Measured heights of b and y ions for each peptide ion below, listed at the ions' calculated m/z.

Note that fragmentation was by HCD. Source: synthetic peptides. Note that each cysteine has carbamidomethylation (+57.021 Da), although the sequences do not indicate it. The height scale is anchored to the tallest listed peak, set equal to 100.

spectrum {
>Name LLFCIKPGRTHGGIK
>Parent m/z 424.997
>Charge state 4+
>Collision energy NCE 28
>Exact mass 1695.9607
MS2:
mass = 147.113 | rel = 8 | annotation = y1
mass = 159.113 | rel = 1 | annotation = y3++
mass = 227.175 | rel = 8 | annotation = b2
mass = 260.197 | rel = 2 | annotation = y2
mass = 308.179 | rel = 1 | annotation = y9+++
mass = 317.218 | rel = 1 | annotation = y3
mass = 374.240 | rel = 2 | annotation = y4
mass = 374.244 | rel = 2 | annotation = b3
mass = 396.230 | rel = 1 | annotation = b10+++
mass = 441.915 | rel = 17 | annotation = y12+++
mass = 441.917 | rel = 17 | annotation = b11+++
mass = 460.924 | rel = 1 | annotation = b12+++
mass = 461.764 | rel = 28 | annotation = y9++
mass = 479.931 | rel = 1 | annotation = b13+++
mass = 490.938 | rel = 100 | annotation = y13+++
mass = 511.299 | rel = 1 | annotation = y5
mass = 525.812 | rel = 16 | annotation = y10++
mass = 528.633 | rel = 37 | annotation = y14+++
mass = 534.274 | rel = 1 | annotation = b4
mass = 582.354 | rel = 26 | annotation = y11++
mass = 612.346 | rel = 1 | annotation = y6
mass = 647.359 | rel = 1 | annotation = b5
mass = 662.369 | rel = 45 | annotation = y12++
mass = 662.371 | rel = 45 | annotation = b11++
mass = 719.393 | rel = 4 | annotation = b13++
mass = 735.904 | rel = 11 | annotation = y13++
mass = 825.469 | rel = 1 | annotation = y8
mass = 922.522 | rel = 9 | annotation = y9
mass = 1050.617 | rel = 1 | annotation = y10
}

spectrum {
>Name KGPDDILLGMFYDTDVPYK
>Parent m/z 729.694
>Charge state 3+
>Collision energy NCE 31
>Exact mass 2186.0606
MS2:
mass = 147.113 | rel = 9 | annotation = y1
mass = 186.124 | rel = 1 | annotation = b2
mass = 310.176 | rel = 8 | annotation = y2
mass = 370.203 | rel = 2 | annotation = b7++
mass = 407.229 | rel = 100 | annotation = y3
mass = 426.745 | rel = 4 | annotation = b8++
mass = 455.256 | rel = 7 | annotation = b9++
mass = 500.735 | rel = 1 | annotation = y8++
mass = 506.297 | rel = 19 | annotation = y4
mass = 513.230 | rel = 4 | annotation = b5
mass = 520.776 | rel = 2 | annotation = b10++
mass = 574.269 | rel = 3 | annotation = y9++
mass = 621.324 | rel = 8 | annotation = y5
mass = 626.314 | rel = 15 | annotation = b6
mass = 722.372 | rel = 22 | annotation = y6
mass = 739.398 | rel = 34 | annotation = b7
mass = 781.384 | rel = 1 | annotation = y13++
mass = 837.399 | rel = 47 | annotation = y7
mass = 852.483 | rel = 14 | annotation = b8
mass = 909.504 | rel = 59 | annotation = b9
mass = 1000.462 | rel = 44 | annotation = y8
mass = 1001.479 | rel = 21 | annotation = y17++
mass = 1040.544 | rel = 49 | annotation = b10
mass = 1147.531 | rel = 18 | annotation = y9
mass = 1187.613 | rel = 16 | annotation = b11
mass = 1278.571 | rel = 2 | annotation = y10
mass = 1335.593 | rel = 8 | annotation = y11
mass = 1350.676 | rel = 2 | annotation = b12
}

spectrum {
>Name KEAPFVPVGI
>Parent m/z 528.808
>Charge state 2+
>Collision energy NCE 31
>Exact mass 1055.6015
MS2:
mass = 132.102 | rel = 19 | annotation = y1
mass = 189.123 | rel = 37 | annotation = y2
mass = 258.145 | rel = 3 | annotation = b2
mass = 288.192 | rel = 6 | annotation = y3
mass = 329.182 | rel = 14 | annotation = b3
mass = 336.689 | rel = 2 | annotation = b6++
mass = 385.245 | rel = 53 | annotation = y4
mass = 426.235 | rel = 1 | annotation = b4
mass = 484.313 | rel = 3 | annotation = y5
mass = 573.303 | rel = 14 | annotation = b5
mass = 672.372 | rel = 100 | annotation = b6
mass = 728.434 | rel = 2 | annotation = y7
mass = 769.424 | rel = 5 | annotation = b7
mass = 868.493 | rel = 24 | annotation = b8
mass = 925.514 | rel = 12 | annotation = b9
}

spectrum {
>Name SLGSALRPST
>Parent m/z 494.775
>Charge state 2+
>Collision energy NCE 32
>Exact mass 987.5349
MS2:
mass = 120.066 | rel = 15 | annotation = y1
mass = 201.123 | rel = 21 | annotation = b2
mass = 207.098 | rel = 5 | annotation = y2
mass = 258.145 | rel = 7 | annotation = b3
mass = 304.150 | rel = 8 | annotation = y3
mass = 460.251 | rel = 7 | annotation = y4
mass = 573.336 | rel = 11 | annotation = y5
mass = 644.373 | rel = 15 | annotation = y6
mass = 685.399 | rel = 3 | annotation = b7
mass = 731.405 | rel = 14 | annotation = y7
mass = 788.426 | rel = 100 | annotation = y8
}

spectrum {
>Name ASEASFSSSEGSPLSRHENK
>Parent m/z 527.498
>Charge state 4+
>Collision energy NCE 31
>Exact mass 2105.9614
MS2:
mass = 131.081 | rel = 21 | annotation = y2++
mass = 147.113 | rel = 9 | annotation = y1
mass = 159.076 | rel = 22 | annotation = b2
mass = 261.156 | rel = 12 | annotation = y2
mass = 288.119 | rel = 16 | annotation = b3
mass = 359.156 | rel = 8 | annotation = b4
mass = 390.198 | rel = 2 | annotation = y3
mass = 446.188 | rel = 9 | annotation = b5
mass = 447.557 | rel = 6 | annotation = y12+++
mass = 476.567 | rel = 5 | annotation = y13+++
mass = 490.767 | rel = 31 | annotation = y8++
mass = 534.283 | rel = 10 | annotation = y9++
mass = 554.601 | rel = 4 | annotation = y15+++
mass = 562.794 | rel = 100 | annotation = y10++
mass = 593.257 | rel = 3 | annotation = b6
mass = 607.290 | rel = 2 | annotation = y17+++
mass = 627.315 | rel = 47 | annotation = y11++
mass = 670.831 | rel = 74 | annotation = y12++
mass = 714.347 | rel = 41 | annotation = y13++
mass = 757.863 | rel = 37 | annotation = y14++
mass = 770.390 | rel = 4 | annotation = y6
mass = 831.398 | rel = 9 | annotation = y15++
mass = 874.914 | rel = 10 | annotation = y16++
mass = 910.432 | rel = 6 | annotation = y17++
mass = 980.527 | rel = 6 | annotation = y8
}

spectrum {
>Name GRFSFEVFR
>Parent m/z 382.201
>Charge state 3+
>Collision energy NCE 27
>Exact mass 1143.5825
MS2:
mass = 161.597 | rel = 1 | annotation = y2++
mass = 175.119 | rel = 33 | annotation = y1
mass = 211.132 | rel = 5 | annotation = y3++
mass = 214.130 | rel = 8 | annotation = b2
mass = 224.619 | rel = 1 | annotation = b4++
mass = 298.153 | rel = 1 | annotation = b5++
mass = 322.187 | rel = 71 | annotation = y2
mass = 349.187 | rel = 3 | annotation = y5++
mass = 361.198 | rel = 6 | annotation = b3
mass = 362.674 | rel = 1 | annotation = b6++
mass = 412.208 | rel = 1 | annotation = b7++
mass = 421.256 | rel = 100 | annotation = y3
mass = 448.230 | rel = 53 | annotation = b4
mass = 550.298 | rel = 53 | annotation = y4
mass = 595.299 | rel = 36 | annotation = b5
mass = 697.367 | rel = 5 | annotation = y5
mass = 724.341 | rel = 24 | annotation = b6
mass = 823.410 | rel = 1 | annotation = b7
}

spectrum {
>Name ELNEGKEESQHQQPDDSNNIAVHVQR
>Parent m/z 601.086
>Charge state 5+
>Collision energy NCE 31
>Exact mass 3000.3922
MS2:
mass = 175.119 | rel = 12 | annotation = y1
mass = 243.134 | rel = 8 | annotation = b2
mass = 270.156 | rel = 31 | annotation = y4++
mass = 303.178 | rel = 18 | annotation = y2
mass = 319.690 | rel = 17 | annotation = y5++
mass = 355.209 | rel = 46 | annotation = y6++
mass = 379.876 | rel = 3 | annotation = y10+++
mass = 402.246 | rel = 28 | annotation = y3
mass = 411.751 | rel = 25 | annotation = y7++
mass = 468.772 | rel = 25 | annotation = y8++
mass = 486.219 | rel = 2 | annotation = b4
mass = 488.911 | rel = 27 | annotation = y13+++
mass = 513.234 | rel = 2 | annotation = b13+++
mass = 525.794 | rel = 21 | annotation = y9++
mass = 539.305 | rel = 77 | annotation = y4
mass = 569.310 | rel = 20 | annotation = y10++
mass = 574.284 | rel = 1 | annotation = y15+++
mass = 619.970 | rel = 3 | annotation = y16+++
mass = 626.823 | rel = 29 | annotation = y11++
mass = 638.373 | rel = 50 | annotation = y5
mass = 641.289 | rel = 6 | annotation = b11++
mass = 684.337 | rel = 10 | annotation = y12++
mass = 705.318 | rel = 17 | annotation = b12++
mass = 709.410 | rel = 100 | annotation = y6
mass = 732.863 | rel = 36 | annotation = y13++
mass = 734.681 | rel = 3 | annotation = y19+++
mass = 769.348 | rel = 5 | annotation = b13++
mass = 777.695 | rel = 4 | annotation = y20+++
mass = 822.494 | rel = 10 | annotation = y7
mass = 936.537 | rel = 4 | annotation = y8
mass = 1033.438 | rel = 2 | annotation = b18++
}